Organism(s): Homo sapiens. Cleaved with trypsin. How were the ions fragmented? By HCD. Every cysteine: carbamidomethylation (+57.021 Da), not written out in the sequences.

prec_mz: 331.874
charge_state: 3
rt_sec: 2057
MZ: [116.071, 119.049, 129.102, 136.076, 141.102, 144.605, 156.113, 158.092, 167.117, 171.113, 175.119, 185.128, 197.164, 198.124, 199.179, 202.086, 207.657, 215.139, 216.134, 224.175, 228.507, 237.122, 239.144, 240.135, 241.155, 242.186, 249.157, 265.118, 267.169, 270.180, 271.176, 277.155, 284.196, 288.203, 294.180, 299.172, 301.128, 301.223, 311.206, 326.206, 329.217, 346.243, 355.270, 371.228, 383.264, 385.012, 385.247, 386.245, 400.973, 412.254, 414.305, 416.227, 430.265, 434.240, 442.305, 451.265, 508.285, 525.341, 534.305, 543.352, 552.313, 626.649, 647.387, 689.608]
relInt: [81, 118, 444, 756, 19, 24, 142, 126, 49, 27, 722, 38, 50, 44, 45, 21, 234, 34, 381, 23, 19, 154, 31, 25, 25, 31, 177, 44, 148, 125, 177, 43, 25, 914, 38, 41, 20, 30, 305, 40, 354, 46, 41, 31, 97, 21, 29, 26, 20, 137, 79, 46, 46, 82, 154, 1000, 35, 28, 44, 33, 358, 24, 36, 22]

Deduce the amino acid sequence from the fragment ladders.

Precursor: m/z 331.874; charge: 3+; neutral mass: 992.600 Da.

For the y series, read from the C-terminus and start from water plus a proton (19.018):
y1 175.119: +156.101 = R
y2 288.203: +113.084 = L/I
y3 451.265: +163.062 = Y
y4 552.313: +101.048 = T
Step from the final y ion to the whole peptide (MH+): 441.29 = a gap, not read here

Starting from a proton (1.007), the b series reads from the N-terminus:
b2 216.134: +215.127 = perhaps K + S (order unknown)
b3 329.217: +113.083 = L/I
b4 442.305: +113.088 = L/I
b5 543.352: +101.047 = T
From the final b ion to the whole peptide (MH+ minus water): 432.24 = a gap, not read here

Sequence with mass gaps: {215.127}LLTYLR. Read L as L or I.

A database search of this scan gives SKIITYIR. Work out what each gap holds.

SK weighs 215.127, for the gap of 215.127.
Total: 992.602 Da calculated, 992.600 Da from the precursor.

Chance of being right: 99%
Assignments: immonium Y = 136.08 | y2 2+ = 144.61 | y1-NH3 = 158.09 | y1 = 175.12 | b2-H2O = 198.12 | int. IT = 215.14 | b2 = 216.13 | int. TY-CO = 237.12 | int. KI = 242.19 | int. YI-CO = 249.16 | int. TY = 265.12 | y2-NH3 = 271.18 | int. YI = 277.16 | y2 = 288.20 | a3 = 301.22 | b3-H2O = 311.21 | b3 = 329.22 | int. KII = 355.27 | a4 = 414.31 | y3-NH3 = 434.24 | b4 = 442.31 | y3 = 451.27 | b5-H2O = 525.34 | y4-H2O = 534.31 | b5 = 543.35 | y4 = 552.31 | y5-H2O = 647.39